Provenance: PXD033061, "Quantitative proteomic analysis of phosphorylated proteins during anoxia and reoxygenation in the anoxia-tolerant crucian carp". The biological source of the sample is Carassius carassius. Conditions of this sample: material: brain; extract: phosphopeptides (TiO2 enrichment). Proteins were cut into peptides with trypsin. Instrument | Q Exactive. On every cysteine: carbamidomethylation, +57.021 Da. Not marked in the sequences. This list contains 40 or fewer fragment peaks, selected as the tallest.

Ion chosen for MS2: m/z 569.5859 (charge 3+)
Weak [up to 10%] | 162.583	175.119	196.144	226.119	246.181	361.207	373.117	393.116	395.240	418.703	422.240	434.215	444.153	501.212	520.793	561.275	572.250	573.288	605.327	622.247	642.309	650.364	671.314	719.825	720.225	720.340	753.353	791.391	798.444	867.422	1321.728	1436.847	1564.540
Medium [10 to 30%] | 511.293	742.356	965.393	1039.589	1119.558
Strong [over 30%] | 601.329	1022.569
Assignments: 246.181 y2 | 361.207 y3 | 373.117 PCD internal | 393.116 PQS(ph) internal | 434.215 y8-H3PO4²⁺ | 444.153 PCDA internal | 501.212 KPCD internal | 573.288 y5 | 642.309 y6-H3PO4 | 671.314 b6 | 719.825 y13-H3PO4²⁺ | 720.225 PQS(ph)PDD internal | 742.356 b7 | 867.422 y8-H3PO4 | 965.393 y8
Peptide matches:
1) AVKPCDAPQS(ph)PDDVK: 0.99
Molecular formula: C68H112N19O28PS; Theoretical neutral mass: 1705.7383 Da; Intensity explained: 29%; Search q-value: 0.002; Precursor neutral mass: 1705.736 Da